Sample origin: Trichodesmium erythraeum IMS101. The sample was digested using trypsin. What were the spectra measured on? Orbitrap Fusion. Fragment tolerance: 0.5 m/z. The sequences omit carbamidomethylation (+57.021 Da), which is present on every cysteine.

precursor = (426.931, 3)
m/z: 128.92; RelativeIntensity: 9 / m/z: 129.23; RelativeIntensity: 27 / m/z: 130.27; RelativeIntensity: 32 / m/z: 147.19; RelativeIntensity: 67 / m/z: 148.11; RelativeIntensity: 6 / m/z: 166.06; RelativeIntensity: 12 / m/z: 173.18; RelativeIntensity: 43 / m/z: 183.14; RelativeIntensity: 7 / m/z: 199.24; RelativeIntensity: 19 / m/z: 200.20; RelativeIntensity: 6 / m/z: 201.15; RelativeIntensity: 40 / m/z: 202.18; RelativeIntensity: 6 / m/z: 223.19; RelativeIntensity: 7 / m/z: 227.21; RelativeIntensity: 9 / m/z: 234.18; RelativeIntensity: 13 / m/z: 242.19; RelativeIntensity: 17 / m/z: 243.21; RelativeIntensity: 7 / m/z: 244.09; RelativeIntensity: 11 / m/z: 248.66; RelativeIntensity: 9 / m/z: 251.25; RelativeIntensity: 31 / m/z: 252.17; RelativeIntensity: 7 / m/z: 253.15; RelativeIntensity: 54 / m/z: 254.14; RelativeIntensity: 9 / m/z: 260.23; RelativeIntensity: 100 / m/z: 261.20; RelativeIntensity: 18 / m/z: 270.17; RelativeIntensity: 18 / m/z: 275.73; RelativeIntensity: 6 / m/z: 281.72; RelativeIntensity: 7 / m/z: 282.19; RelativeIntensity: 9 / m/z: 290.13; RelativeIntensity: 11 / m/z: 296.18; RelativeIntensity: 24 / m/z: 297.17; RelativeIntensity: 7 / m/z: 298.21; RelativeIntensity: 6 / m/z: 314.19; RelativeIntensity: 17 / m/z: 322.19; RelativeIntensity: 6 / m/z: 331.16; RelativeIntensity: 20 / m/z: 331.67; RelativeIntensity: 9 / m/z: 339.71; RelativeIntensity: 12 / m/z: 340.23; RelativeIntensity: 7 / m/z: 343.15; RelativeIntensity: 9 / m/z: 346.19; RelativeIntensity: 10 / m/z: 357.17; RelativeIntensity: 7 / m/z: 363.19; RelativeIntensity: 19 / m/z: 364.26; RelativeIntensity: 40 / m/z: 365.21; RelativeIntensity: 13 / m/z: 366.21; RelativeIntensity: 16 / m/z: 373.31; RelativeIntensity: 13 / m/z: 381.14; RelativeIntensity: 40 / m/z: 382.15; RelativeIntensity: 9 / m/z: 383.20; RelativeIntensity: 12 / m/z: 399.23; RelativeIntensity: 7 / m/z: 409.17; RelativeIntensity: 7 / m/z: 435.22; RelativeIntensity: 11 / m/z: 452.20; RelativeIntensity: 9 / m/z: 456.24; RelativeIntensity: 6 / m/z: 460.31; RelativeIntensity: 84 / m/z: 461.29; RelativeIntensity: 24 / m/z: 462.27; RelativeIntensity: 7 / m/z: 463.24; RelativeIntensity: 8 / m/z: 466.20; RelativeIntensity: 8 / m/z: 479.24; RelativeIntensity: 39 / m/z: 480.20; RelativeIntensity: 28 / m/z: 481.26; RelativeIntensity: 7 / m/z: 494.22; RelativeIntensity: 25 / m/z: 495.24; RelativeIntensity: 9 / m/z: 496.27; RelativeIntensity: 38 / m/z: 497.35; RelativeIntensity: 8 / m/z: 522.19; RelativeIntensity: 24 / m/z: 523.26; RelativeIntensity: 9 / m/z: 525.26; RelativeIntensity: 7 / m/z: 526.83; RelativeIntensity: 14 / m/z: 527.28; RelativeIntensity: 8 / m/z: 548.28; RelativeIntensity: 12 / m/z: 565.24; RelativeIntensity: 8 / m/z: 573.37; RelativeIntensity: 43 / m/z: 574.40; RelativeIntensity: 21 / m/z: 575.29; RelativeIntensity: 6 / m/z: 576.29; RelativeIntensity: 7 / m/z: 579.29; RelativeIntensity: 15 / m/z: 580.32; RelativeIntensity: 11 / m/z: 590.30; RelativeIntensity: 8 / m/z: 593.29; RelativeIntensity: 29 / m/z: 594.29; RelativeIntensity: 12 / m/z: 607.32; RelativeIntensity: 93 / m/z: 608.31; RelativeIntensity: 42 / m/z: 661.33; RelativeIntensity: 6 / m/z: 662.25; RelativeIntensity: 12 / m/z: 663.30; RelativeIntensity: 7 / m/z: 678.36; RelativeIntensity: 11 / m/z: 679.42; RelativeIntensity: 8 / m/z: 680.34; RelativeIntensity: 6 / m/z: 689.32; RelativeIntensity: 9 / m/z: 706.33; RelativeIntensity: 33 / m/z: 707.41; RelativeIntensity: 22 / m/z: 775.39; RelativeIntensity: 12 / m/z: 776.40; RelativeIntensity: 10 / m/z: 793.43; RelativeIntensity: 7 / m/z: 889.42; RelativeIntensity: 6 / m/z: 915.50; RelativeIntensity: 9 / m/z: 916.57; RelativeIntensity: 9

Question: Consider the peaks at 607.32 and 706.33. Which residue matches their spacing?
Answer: The residue matching the gap of 99.01 is valine (V), residue mass 99.07.

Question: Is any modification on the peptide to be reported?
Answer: No modification to report.

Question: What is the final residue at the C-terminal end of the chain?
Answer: K, lysine.

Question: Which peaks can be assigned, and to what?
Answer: 147.19 = y1 +K, 260.23 = y2 +L, 373.31 = y3 +I, 460.31 = y4 +S, 573.37 = y5 +L, 915.50 = y8 +DQV, 526.83 = y9²⁺ +H, 227.21 = b2 +II, 364.26 = b3 +H, 479.24 = b4 +D, 607.32 = b5 +Q, 706.33 = b6 +V, 242.19 = y2-H2O, 346.19 = b3-H2O, 590.30 = b5-NH3, 199.24 = a2, 365.21 = b3 isotope, 574.40 = y5 isotope, 608.31 = b5 isotope

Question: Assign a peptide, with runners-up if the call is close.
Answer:
#1 IIHDQVLSILK, 99%